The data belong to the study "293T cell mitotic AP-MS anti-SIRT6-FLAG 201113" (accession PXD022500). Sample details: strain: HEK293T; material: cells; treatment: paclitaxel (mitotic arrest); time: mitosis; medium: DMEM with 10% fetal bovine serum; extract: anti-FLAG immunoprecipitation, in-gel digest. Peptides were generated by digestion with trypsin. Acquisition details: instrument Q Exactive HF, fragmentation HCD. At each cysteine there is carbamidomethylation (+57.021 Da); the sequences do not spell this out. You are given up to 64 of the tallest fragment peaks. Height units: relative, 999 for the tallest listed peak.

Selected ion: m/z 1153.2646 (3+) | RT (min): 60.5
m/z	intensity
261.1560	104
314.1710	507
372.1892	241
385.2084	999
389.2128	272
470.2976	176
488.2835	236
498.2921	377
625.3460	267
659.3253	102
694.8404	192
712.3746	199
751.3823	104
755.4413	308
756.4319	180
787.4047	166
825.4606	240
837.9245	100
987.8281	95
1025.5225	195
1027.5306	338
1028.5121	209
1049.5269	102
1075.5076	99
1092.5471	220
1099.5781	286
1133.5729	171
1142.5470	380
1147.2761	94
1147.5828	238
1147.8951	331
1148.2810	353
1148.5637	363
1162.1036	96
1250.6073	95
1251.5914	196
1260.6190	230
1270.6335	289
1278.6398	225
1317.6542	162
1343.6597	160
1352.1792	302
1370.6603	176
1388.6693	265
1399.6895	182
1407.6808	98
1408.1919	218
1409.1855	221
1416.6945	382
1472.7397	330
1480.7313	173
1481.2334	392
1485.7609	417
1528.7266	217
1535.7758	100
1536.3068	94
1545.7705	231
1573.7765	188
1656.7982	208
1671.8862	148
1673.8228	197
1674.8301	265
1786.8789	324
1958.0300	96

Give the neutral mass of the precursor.
Using (m/z − 1.00728) × 3, the mass is 3456.772 Da.

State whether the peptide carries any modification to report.
No, none.

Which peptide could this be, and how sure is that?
{"AIEALKEFNEDGALAVLQQFKDSDLSHVQNK": "99%"}

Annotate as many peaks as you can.
261.1560	y2
314.1710	b3
372.1892	y3-NH3
385.2084	b4
389.2128	y3
470.2976	a5
488.2835	y4
498.2921	b5
625.3460	y5
659.3253	b12²⁺
694.8404	b13²⁺
712.3746	y6
751.3823	b14²⁺
755.4413	b7
825.4606	y7
1027.5306	y9
1099.5781	y20²⁺
1142.5470	y10
1147.5828	parent-NH3³⁺
1260.6190	b11
1270.6335	y11
1278.6398	y23²⁺
1317.6542	b12
1343.6597	y24-NH3²⁺
1352.1792	y24²⁺
1370.6603	b13-H2O
1388.6693	b13
1399.6895	y12-H2O
1407.6808	y25-H2O²⁺
1408.1919	b26-H2O²⁺
1416.6945	y25²⁺
1480.7313	y26²⁺
1481.2334	y26²⁺ iso1
1485.7609	b27²⁺
1528.7266	y13-NH3
1545.7705	y13
1656.7982	y14-NH3
1671.8862	b16
1673.8228	y14
1674.8301	y14 iso1

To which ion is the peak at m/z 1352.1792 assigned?
m/z 1352.1792 represents y24²⁺, namely the last 24 residues (FNEDGALAVLQQFKDSDLSHVQNK), charge 2+.

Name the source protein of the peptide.
Heterogeneous nuclear ribonucleoprotein Q (SYNCRIP, O60506), residues 61 to 91.

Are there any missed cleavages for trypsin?
The sequence shows 2: after K6 and K21.

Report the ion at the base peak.
The peak at m/z 385.2084 is assigned to b4, which represents the first 4 residues (AIEA), charge 1+.